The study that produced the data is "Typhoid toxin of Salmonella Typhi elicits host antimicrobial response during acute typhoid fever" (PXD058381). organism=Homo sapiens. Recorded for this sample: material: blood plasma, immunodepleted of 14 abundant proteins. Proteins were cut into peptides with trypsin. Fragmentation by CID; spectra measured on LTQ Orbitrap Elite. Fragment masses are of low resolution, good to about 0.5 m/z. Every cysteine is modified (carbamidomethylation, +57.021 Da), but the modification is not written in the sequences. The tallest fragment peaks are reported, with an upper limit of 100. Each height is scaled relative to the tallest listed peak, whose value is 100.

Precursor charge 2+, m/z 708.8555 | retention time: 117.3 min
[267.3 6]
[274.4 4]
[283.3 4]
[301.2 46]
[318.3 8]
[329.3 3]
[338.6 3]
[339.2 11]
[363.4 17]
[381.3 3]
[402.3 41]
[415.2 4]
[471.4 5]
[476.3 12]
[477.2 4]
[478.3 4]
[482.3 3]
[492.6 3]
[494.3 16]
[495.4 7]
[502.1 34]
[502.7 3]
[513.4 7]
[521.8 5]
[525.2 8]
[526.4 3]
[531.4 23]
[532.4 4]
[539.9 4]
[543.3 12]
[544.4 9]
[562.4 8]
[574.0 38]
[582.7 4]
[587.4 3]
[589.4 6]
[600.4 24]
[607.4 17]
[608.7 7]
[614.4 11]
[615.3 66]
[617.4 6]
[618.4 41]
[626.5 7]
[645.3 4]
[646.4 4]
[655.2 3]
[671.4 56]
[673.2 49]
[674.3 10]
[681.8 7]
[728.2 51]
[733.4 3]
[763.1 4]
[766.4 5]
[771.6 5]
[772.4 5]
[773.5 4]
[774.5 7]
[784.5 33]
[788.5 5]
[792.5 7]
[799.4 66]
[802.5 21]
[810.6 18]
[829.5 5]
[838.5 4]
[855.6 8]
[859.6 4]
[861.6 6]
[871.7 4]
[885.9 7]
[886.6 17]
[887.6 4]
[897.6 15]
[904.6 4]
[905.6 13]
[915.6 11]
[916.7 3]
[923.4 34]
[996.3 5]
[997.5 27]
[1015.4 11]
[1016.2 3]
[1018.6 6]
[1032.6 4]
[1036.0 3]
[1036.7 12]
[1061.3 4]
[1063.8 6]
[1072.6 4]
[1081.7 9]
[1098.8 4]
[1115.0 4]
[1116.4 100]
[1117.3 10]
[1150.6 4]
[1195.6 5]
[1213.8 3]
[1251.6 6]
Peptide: (+27.99)-FYYLIASETPGK
Conf.: 90%
Mods: formylation on the N-terminus
Formula: C68H97N13O20
Cleavages seen: 9 of 11
Protein: Kallistatin (SERPINA4, P29622)
Residues: 62-73
Organism: Homo sapiens
Observed mass: 1415.696 Da
Fragment assignments: {"283.3": "y3-H2O", "301.2": "y3", "339.2": "b2", "402.3": "y4", "502.1": "b3", "513.4": "y5-H2O", "531.4": "y5", "532.4": "y5 isotope", "587.4": "a4", "600.4": "y6-H2O", "615.3": "b4", "618.4": "y6", "728.2": "b5", "799.4": "b6", "802.5": "y8", "886.6": "b7", "887.6": "b7 isotope", "897.6": "y9-H2O", "915.6": "y9", "916.7": "y9 isotope", "997.5": "b8-H2O", "1015.4": "b8", "1116.4": "b9", "1117.3": "b9 isotope", "1195.6": "b10-H2O", "1213.8": "b10"}